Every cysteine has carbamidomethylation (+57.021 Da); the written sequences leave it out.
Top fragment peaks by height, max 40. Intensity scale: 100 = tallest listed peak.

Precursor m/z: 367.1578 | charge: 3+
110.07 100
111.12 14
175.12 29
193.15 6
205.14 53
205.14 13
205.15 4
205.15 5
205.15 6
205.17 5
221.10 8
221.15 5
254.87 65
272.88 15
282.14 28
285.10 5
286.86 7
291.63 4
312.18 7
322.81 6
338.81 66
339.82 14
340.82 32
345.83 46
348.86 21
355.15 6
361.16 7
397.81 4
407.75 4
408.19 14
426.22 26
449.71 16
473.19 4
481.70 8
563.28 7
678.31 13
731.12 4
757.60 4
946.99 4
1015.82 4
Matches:
  HM[Oxidation]HDHNHR - near certain, 99%
Precursor mass error: -0.9 ppm; Bond coverage: 7 of 7; Protein match: Zinc transporter ZIP10 (SLC39A10, Q9ULF5); Residues: 170-177
Peak annotations: H immonium = 110.07; y_1 = 175.12; b_2-CH4SO = 221.10; y_4²⁺ = 282.14; b_2 = 285.10; y_2 = 312.18; prec-CH4SO³⁺ = 345.83; prec-H2O³⁺ = 361.16; y_6²⁺ = 408.19; y_3 = 426.22; y_7-CH4SO²⁺ = 449.71; y_7-NH3²⁺ = 473.19; y_7²⁺ = 481.70; y_4 = 563.28; y_5 = 678.31

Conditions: organism=Homo sapiens. The sample: strain: U2OS; material: cells; method: Q Exactive HF; fraction: F1. The protease here was trypsin. The spectra were recorded with HCD fragmentation.